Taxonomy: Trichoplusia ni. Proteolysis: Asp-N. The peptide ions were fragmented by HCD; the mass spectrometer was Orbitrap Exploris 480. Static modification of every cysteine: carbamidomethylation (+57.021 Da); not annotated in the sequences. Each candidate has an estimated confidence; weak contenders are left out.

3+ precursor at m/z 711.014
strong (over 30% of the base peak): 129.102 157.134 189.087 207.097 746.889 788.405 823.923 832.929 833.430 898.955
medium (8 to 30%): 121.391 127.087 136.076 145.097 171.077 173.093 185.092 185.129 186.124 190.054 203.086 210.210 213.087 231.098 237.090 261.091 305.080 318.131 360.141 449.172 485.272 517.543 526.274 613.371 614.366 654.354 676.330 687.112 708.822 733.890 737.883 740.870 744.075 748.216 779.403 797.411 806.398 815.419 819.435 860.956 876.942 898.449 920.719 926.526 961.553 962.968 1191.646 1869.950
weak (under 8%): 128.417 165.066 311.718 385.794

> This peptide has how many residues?
Peptide length = 20 residues.

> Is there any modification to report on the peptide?
No modification to report.

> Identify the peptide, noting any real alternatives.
{"ALGKDKGKYTEETATAMETS": "99%"}

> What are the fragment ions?
Imm-Y at 136.076, TA-CO internal at 145.097, a2 at 157.134, TA internal at 173.093, b2 at 185.129, GK internal at 186.124, y2-H2O at 189.087, AM internal at 203.086, y2 at 207.097, TE-H2O internal at 213.087, TE internal at 231.098, ME internal at 261.091, y3-H2O at 318.131, TEE internal at 360.141, y4-H2O at 449.172, b5 at 485.272, b6 at 613.371, b14-H2O(2+) at 737.883, b14(2+) at 746.889, b15-H2O(2+) at 788.405, b15(2+) at 797.411, b16-H2O(2+) at 823.923, b16(2+) at 832.929, b16(2+) 13C at 833.430, b17(2+) at 898.449, b17(2+) 13C at 898.955, b9 at 961.553, b18(2+) at 962.968, b11 at 1191.646

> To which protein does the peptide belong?
60S ribosomal protein L26 (LOC113505833, A0A7E5WUF4), residues 129 to 148.